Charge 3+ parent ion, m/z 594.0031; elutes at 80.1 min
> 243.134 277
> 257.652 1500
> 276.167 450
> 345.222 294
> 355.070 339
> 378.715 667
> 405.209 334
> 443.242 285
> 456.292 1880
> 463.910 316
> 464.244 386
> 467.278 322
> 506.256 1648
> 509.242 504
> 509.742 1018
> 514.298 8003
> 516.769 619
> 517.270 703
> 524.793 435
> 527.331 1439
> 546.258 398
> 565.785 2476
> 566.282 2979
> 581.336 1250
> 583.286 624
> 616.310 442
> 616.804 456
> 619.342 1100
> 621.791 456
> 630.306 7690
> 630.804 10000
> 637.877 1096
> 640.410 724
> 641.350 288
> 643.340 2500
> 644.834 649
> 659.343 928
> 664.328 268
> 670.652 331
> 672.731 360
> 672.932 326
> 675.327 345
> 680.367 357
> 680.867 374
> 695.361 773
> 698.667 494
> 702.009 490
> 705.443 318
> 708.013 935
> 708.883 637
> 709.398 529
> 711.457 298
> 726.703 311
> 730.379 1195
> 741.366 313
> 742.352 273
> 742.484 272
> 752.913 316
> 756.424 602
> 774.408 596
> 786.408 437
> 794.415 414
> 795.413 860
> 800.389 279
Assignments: 276.167 (y2); 405.209 (y3); 467.278 (b8(2+)); 506.256 (y4); 514.298 (y13(3+)); 524.793 (b9(2+)); 581.336 (b10(2+)); 619.342 (y5); 637.877 (b11(2+)); 705.443 (b6); 752.913 (b13(2+))
Ranking: {"(pyro)-QKRPVIVEDLLTETR": "highly likely, 90%"}
Modified residues: cyclisation to pyroglutamate on the N-terminus | Monoisotopic mass: 1778.9890 Da | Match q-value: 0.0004 | Stretches of unproven order: Q1-K2, R3-I6, V7-E8, T14-R15

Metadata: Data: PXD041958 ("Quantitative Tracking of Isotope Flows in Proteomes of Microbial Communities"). Enzyme: trypsin. Fragmentation by CID; spectra measured on LTQ Orbitrap Velos.